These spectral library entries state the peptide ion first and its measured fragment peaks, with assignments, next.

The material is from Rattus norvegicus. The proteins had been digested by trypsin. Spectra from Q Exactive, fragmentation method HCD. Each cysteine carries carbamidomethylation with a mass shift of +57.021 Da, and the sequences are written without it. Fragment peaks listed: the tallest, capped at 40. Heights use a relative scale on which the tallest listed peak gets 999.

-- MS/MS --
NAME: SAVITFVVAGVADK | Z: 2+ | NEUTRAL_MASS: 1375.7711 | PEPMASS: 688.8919
m/z  rel. int.  label
147.113  197  y1
159.077  197  b2
159.092  801
175.119  164
183.149  153
185.165  182
197.092  481
200.140  216
213.124  150
215.104  203
215.139  143
228.135  134  VAG internal
240.135  108  b3-H2O
246.124  125
256.130  119
258.145  647  b3
266.113  312
276.156  165
284.124  625
302.135  184
391.181  197
470.204  131
489.265  140  y5
501.228  115
519.240  160
560.303  137  y6
632.325  391
659.374  172  y7
660.369  119
670.331  121
758.437  157  y8
807.441  149
832.445  203
833.399  241
889.460  999
905.507  188  y9
1006.549  332  y10
1021.563  191
1075.542  300
1119.636  126  y11
Est. probability: 0.99